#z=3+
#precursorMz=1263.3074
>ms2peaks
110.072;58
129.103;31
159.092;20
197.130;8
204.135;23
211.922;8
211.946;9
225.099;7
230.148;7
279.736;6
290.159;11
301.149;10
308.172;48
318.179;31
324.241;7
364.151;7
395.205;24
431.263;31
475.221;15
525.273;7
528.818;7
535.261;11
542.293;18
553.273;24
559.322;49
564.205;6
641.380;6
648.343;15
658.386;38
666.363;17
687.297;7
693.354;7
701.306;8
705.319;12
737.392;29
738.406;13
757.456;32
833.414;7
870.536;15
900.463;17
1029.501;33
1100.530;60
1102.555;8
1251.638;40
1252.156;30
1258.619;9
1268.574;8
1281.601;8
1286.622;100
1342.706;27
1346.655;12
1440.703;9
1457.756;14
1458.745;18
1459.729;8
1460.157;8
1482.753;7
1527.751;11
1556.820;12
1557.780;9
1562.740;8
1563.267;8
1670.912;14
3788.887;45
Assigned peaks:
204.135  y2 +GK
318.179  y3 +N
431.263  y4 +L
559.322  y5 +Q
658.386  y6 +V
757.456  y7 +V
870.536  y8 +I
1342.706  y12
1457.756  y13 +D
1556.820  y14 +V
1251.638  y22++
308.172  b3 +LGH
395.205  b4 +S
553.273  b6 +GT
666.363  b7 +I
737.392  b8 +A
900.463  b9 +Y
1029.501  b10 +E
1100.530  b11 +A
1286.622  b12 +W
1482.753  b14 +PV
129.103  y1-H2O
301.149  y3-NH3
542.293  y5-NH3
1440.703  y13-NH3
290.159  b3-H2O
535.261  b6-H2O
648.343  b7-H2O
1258.619  a12
197.130  internal PV
225.099  internal HS
230.148  internal TK
364.151  internal AYE
475.221  internal PVYD
110.072  Imm-H
159.092  Imm-W
Rank 1: LGHSGTIAYEAWPVYDETKLVDDEVEIVVQLNGK
ID confidence: secure, 99%
Not ruled out: none
Bonds covered: 20 of 33; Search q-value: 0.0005

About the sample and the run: The sample originates from Bacillus subtilis subsp. subtilis str. 168. The sample: strain: 168. Proteolytic enzyme: trypsin. The instrument in this experiment was Q Exactive.